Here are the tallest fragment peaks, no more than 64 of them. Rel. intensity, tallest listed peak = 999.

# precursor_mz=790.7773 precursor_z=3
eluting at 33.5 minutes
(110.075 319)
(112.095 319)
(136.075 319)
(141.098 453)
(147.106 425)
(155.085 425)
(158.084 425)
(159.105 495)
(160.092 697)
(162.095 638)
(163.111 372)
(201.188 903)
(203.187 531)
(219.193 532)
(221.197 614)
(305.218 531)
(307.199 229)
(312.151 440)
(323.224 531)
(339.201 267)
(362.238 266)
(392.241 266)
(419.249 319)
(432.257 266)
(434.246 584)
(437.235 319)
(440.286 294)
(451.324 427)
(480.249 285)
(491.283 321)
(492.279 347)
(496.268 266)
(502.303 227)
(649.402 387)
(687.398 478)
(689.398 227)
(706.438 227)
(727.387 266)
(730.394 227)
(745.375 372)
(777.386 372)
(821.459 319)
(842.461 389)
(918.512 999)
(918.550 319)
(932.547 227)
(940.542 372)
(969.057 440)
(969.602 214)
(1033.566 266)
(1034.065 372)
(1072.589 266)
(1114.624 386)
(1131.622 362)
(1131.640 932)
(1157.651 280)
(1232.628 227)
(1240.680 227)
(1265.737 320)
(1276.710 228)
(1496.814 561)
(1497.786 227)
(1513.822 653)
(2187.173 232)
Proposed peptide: (+304.21)-EGPVGLPGIDGRPGPIGPAGPR (confidence 90%)
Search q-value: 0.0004
From protein: Collagen alpha-2(I) chain (Col1a2, Q01149)
Precursor neutral mass: 2369.310 Da
Peak labels: 821.459 y9, 918.512 y10, 1131.640 y12, 1513.822 y16, 842.461 y18^2+, 940.542 y20^2+, 969.057 y21^2+, 491.283 b2, 687.398 b4, 480.249 y5-NH3, 1114.624 y12-NH3, 1496.814 y16-NH3, 339.201 internal IGPA

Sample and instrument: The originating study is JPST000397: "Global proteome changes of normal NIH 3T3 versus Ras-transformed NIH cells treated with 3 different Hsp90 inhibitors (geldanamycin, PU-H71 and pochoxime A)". The specimen is from Mus musculus. Experimental condition: material: cultured fibroblast cells; time: 24 h treatment; medium: DMEM with 10% fetal bovine serum; mixed in run: normal NIH-3T3 and Ras-transformed NIH-3T3 cells treated with vehicle (DMSO), geldanamycin, PU-H71 or pochoxime A. The sample was digested using trypsin. Instrument: TripleTOF 5600.